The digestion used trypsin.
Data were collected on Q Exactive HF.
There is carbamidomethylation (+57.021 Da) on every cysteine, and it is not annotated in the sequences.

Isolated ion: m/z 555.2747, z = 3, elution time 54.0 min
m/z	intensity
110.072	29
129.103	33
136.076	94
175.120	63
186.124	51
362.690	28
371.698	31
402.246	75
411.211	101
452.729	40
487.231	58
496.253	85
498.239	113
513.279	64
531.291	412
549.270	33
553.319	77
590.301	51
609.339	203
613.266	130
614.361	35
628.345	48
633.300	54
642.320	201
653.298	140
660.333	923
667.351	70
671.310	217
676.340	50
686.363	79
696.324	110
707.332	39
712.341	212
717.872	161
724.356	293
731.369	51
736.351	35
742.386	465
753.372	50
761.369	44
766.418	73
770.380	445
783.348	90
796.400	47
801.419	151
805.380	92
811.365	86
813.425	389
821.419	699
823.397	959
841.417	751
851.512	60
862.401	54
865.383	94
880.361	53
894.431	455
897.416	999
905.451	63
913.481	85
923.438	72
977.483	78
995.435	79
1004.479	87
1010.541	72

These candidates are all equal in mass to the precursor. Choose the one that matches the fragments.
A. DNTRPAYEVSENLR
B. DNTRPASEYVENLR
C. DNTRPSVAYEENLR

Answer: C
Match counts for b and y ions: 6 for A, 6 for B and 13 for C.

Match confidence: confident
Identified fragments: 136.076 imm. Y, 175.120 y1, 402.246 y3, 487.231 b4, 513.279 y4-H2O, 531.291 y4, 549.270 precursor-H2O³⁺, 642.320 y5-H2O, 653.298 b6-H2O, 660.333 y5, 667.351 y11²⁺, 671.310 b6, 717.872 y12²⁺, 736.351 b13-H2O²⁺, 742.386 a7, 770.380 b7, 805.380 y6-H2O, 813.425 a8, 823.397 y6, 841.417 b8, 894.431 y7, 1004.479 b9